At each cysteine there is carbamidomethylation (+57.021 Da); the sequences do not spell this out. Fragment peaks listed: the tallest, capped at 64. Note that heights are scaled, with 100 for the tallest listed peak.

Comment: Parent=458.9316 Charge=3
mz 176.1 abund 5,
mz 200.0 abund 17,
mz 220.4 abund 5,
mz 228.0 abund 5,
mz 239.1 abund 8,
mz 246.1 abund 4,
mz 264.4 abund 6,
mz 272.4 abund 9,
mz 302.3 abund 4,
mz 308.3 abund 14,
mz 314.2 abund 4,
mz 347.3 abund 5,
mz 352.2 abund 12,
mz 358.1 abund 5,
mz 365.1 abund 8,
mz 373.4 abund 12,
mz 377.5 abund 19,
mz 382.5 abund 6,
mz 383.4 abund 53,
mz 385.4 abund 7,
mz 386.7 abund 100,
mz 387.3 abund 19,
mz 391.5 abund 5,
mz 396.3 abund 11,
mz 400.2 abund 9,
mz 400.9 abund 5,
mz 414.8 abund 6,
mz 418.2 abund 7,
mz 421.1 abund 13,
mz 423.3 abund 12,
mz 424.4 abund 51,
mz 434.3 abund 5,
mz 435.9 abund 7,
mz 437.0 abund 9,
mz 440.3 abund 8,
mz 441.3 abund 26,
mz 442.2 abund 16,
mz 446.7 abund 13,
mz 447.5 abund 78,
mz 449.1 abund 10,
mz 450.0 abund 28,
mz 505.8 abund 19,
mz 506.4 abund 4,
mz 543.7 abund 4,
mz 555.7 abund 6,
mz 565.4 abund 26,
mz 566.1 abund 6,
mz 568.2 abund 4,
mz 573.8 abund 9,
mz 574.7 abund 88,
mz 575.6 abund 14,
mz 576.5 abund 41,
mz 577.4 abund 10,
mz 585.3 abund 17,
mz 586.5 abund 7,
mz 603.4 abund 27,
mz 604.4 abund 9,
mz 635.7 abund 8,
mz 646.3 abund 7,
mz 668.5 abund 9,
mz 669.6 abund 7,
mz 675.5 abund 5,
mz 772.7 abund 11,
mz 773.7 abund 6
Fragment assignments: 220.4 y2-H2O, 383.4 y11³⁺, 386.7 y8²⁺, 435.9 b8²⁺, 574.7 y11²⁺, 576.5 y6, 577.4 y6+i, 585.3 b5-H2O, 603.4 b5, 604.4 b5+i, 675.5 y7, 772.7 y8, 773.7 y8+i
Rank 1: NLHTHPVAAPVSK(+4.03) - 0.99
PTMs: a SILAC label on K13
Theoretical neutral mass: 1373.7717 Da
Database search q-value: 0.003
Organism: Saccharomyces cerevisiae
Precursor neutral mass: 1373.773 Da

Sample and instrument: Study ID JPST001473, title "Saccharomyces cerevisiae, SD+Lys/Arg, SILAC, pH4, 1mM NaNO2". The sample was sourced from Saccharomyces cerevisiae. Sample conditions: material: whole cells; medium: SD medium pH 4.0 with arginine and lysine; time: 1 h; extract: SDS-PAGE gel slice, trypsin digest; silac mix: light untreated control and heavy 1 mM NaNO2. Proteolysis was carried out with trypsin. How were the spectra acquired? On LTQ Orbitrap, using CID. Fragment m/z values are accurate only to about 0.5.